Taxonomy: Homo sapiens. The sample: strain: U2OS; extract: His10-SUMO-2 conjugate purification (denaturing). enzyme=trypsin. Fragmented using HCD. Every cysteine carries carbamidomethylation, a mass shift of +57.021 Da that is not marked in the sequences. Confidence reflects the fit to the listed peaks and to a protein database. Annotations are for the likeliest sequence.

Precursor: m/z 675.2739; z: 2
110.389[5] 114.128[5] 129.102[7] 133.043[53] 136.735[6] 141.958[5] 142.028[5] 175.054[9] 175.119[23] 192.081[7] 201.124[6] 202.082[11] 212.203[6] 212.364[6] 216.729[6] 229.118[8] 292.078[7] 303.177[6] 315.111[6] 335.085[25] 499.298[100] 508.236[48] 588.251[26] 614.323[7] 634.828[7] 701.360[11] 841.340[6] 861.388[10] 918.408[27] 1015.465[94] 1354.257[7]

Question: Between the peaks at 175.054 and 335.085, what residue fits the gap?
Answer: Delta = 160.031; match: cysteine (C) with carbamidomethylation (residue mass 160.031).

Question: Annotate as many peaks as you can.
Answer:
m/z 133.043: immonium C(cam)
m/z 175.054: b1+
m/z 175.119: y1+
m/z 303.177: y2+
m/z 315.111: int CPG
m/z 335.085: b2+
m/z 499.298: y4+
m/z 508.236: y9++
m/z 588.251: y10++
m/z 614.323: y5+
m/z 701.360: y6+
m/z 861.388: y7+
m/z 918.408: y8+
m/z 1015.465: y9+

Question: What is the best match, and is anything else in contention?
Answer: (carb)-MCPGCSDPVQR (99%)

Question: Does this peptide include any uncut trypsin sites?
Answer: The peptide contains none.

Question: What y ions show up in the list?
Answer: y1, y2, y4, y5, y6, y7, y8, y9 and y10.

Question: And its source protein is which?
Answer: E3 ubiquitin-protein ligase Hakai (CBLL1, Q75N03), residues 144 to 154.